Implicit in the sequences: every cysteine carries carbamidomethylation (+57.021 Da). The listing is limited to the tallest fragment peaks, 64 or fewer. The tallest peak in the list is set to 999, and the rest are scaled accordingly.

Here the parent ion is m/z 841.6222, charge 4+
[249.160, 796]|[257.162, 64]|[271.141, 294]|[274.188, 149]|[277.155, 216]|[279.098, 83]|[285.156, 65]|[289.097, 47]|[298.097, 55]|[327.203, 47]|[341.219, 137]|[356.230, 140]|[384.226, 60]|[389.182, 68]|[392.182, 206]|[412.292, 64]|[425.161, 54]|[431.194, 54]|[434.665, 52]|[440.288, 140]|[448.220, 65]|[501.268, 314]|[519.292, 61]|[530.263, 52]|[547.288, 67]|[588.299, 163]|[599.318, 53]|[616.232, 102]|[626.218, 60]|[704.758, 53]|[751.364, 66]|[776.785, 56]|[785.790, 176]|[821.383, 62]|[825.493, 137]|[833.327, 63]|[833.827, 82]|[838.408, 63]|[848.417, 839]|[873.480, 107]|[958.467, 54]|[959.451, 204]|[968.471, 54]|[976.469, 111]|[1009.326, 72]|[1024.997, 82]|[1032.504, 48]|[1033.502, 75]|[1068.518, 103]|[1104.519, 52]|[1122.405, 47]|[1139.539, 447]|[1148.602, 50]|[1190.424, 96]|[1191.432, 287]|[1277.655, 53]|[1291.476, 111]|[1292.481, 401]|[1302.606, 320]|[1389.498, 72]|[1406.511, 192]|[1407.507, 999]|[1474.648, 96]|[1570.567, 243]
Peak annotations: y(7) = 873.480; y(10) +SST = 1148.602; b(2) +HC = 298.097; b(5) +CPA = 626.218; y(19)-NH3^2 = 959.451
Match: HCCPAGTTCNAAQGACIAADGASSTPWVDKTK
Confidence in the match: about even, 60%
Close rivals: something else (about even, 40%)
Neutral mass: 3362.460 Da

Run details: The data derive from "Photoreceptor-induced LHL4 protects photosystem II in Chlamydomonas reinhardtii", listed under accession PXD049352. Sampled organism(s): Chlamydomonas reinhardtii. Mildly lysed cells crosslinked with DMTMM, thylakoids purified and separated by BN-PAGE; LHL4 bands excised, re-crosslinked, in-gel digested; 180 min LC gradient, Orbitrap Exploris 480, stepped HCD, charge 3-8. Digestion was done with trypsin. Analysis was carried out on Orbitrap Exploris 480.